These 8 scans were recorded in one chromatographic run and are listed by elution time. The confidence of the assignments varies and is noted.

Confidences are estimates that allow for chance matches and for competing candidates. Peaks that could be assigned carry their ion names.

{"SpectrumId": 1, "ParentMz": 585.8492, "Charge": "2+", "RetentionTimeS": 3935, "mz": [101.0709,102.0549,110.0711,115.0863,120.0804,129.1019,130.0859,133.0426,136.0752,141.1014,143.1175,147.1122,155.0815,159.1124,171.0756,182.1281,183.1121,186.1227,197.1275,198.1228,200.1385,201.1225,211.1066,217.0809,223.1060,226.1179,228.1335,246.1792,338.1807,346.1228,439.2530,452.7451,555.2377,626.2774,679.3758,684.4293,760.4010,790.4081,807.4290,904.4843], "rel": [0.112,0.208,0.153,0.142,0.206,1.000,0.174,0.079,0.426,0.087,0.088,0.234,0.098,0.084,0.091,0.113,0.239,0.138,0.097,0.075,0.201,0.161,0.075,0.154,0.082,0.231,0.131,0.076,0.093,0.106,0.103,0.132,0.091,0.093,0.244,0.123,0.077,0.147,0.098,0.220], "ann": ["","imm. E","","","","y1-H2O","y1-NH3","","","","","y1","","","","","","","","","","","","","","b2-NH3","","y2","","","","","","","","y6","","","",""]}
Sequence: KNIMPVLEVK 80%

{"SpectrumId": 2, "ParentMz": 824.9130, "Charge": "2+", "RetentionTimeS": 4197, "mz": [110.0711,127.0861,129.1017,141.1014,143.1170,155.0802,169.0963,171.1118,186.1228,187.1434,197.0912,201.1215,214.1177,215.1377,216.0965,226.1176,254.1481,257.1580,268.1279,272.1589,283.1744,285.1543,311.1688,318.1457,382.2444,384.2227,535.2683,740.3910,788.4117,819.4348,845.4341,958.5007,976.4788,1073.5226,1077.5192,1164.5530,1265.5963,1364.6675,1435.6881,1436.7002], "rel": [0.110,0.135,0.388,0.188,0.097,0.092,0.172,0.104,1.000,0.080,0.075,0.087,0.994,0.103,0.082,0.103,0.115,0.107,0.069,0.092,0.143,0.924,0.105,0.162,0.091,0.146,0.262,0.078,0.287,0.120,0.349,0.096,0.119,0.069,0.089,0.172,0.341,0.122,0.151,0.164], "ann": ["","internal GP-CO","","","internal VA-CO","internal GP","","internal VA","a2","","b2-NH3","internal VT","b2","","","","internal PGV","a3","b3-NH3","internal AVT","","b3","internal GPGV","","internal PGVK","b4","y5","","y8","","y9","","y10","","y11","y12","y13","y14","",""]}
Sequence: NVAVTSTMGPGVKVDSS 99%
Precursor mass error: -1.4 ppm
Matched intensity: 73%
Backbone bonds with an ion: 9 of 16
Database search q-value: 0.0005
Cleavage: one end was not made by the enzyme

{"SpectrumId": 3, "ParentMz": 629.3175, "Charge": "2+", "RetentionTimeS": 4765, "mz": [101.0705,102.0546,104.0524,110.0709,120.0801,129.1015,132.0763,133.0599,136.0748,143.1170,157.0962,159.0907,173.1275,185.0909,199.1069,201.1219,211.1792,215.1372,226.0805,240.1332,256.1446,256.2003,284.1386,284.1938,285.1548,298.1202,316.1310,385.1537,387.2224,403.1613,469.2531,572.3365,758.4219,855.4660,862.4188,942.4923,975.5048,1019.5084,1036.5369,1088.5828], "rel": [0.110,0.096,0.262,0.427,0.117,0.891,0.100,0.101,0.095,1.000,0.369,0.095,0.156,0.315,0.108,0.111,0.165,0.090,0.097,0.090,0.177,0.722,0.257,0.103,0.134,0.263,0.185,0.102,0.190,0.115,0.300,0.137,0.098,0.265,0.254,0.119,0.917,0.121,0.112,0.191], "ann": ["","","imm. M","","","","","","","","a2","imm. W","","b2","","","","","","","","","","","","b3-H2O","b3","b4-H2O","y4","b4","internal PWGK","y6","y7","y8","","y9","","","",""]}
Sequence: SPMSPWGKPTLG 99%
Precursor mass error: -1.5 ppm
Matched intensity: 29%
Backbone bonds with an ion: 6 of 11
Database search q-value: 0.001
Cleavage: one end was not made by the enzyme

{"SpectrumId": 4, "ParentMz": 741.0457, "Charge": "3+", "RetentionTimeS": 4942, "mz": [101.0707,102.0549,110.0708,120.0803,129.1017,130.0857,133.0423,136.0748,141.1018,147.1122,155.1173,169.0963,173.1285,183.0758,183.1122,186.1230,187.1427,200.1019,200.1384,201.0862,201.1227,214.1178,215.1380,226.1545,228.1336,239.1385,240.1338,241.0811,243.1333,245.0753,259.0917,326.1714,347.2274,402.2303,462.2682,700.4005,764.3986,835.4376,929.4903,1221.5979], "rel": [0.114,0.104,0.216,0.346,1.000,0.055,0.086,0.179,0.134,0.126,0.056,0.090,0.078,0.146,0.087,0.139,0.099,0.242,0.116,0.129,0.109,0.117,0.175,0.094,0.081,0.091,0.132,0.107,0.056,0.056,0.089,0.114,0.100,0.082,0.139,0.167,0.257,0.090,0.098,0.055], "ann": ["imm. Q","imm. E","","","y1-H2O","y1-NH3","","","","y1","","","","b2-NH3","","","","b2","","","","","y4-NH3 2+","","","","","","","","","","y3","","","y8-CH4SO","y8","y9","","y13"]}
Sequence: AQEELAEKVVEGTAGGGM(+15.99)VTVK selected as M+2 90%
Matched intensity: 46%
Backbone bonds with an ion: 6 of 21
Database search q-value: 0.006

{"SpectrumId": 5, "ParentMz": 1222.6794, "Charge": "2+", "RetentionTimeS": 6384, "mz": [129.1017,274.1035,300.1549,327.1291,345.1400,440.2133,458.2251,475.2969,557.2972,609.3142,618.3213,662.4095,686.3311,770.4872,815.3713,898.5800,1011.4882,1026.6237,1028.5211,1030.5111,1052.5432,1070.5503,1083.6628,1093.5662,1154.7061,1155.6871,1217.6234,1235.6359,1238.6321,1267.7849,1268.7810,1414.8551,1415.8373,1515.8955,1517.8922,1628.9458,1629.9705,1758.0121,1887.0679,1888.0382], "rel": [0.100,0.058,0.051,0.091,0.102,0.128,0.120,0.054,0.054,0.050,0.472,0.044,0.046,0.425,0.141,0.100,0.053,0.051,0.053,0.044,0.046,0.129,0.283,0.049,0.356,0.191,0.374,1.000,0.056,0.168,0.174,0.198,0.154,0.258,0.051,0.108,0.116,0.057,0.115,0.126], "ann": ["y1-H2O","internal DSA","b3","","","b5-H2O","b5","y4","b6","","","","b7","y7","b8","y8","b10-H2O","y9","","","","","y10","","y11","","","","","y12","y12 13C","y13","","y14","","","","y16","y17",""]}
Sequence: AIDSAVEELTFIAGQKPVVTRAK selected as M+1 99%
Matched intensity: 48%
Backbone bonds with an ion: 14 of 22
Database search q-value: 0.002

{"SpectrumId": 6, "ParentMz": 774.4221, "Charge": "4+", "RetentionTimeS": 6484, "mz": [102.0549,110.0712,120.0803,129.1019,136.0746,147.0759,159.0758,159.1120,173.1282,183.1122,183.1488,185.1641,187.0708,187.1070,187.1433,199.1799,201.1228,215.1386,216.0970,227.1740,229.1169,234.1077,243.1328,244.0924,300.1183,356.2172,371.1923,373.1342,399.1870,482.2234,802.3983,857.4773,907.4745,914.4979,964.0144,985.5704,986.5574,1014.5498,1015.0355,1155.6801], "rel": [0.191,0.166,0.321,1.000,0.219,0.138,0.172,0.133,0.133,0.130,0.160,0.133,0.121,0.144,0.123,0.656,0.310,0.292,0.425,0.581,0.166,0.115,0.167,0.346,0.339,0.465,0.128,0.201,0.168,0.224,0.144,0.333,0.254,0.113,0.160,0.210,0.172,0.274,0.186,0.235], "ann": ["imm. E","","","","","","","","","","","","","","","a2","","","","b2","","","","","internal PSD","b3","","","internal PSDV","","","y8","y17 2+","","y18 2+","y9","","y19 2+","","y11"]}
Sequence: LLEIPSDVTVTLN(+0.98)DNNTVAVKGPKGELTR 30% or LLEIPSDVTVTLNDNN(+0.98)TVAVKGPKGELTR 30% or LLEIPSDVTVTLNDN(+0.98)NTVAVKGPKGELTR 25%

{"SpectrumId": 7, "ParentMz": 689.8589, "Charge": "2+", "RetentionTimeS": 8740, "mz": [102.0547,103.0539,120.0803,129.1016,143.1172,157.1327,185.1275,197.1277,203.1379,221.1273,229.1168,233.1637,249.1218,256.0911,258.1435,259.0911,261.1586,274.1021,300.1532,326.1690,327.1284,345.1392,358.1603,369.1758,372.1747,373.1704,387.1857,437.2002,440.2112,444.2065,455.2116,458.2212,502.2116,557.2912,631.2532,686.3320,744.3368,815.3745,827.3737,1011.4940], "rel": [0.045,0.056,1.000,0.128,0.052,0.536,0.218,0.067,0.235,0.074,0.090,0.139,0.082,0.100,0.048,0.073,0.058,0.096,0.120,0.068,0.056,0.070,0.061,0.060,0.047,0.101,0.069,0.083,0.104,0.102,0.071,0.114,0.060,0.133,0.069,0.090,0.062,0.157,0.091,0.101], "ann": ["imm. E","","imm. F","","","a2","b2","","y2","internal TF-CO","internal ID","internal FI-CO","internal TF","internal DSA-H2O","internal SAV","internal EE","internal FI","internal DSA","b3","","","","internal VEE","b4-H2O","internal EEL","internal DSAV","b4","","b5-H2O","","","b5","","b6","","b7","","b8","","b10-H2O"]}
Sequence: AIDSAVEELTFIA 99%
Precursor mass error: +0.4 ppm
Matched intensity: 79%
Backbone bonds with an ion: 8 of 12
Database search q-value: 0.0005
Cleavage: one end was not made by the enzyme

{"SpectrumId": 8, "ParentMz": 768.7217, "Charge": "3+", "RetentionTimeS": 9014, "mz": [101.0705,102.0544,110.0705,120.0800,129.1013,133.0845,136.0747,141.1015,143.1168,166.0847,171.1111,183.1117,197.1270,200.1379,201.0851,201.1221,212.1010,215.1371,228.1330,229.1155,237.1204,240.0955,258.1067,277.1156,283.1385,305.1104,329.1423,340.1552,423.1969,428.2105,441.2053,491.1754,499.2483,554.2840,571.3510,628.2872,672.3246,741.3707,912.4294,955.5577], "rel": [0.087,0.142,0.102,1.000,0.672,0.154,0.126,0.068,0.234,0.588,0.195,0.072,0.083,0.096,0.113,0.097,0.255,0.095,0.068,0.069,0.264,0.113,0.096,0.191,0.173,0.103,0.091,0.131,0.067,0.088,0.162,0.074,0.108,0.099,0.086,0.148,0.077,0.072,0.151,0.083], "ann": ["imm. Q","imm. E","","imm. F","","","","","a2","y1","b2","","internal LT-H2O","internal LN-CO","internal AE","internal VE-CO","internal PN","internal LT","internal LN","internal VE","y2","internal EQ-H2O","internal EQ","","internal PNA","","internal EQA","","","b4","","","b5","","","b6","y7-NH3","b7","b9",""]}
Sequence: AVEQAELNGLNDFLTGPNAIAF 90%
Precursor mass error: -0.0 ppm
Matched intensity: 67%
Backbone bonds with an ion: 8 of 21
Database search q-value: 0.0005
Cleavage: one end was not made by the enzyme

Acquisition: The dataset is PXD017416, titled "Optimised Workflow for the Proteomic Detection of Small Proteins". The sample analysed here came from Bacillus subtilis subsp. subtilis str. 168. Sample conditions: strain: 168 trp+; material: cells (intracellular proteins); extract: Lys-C digest; method: Q Exactive, HCD. Fragmentation type: HCD.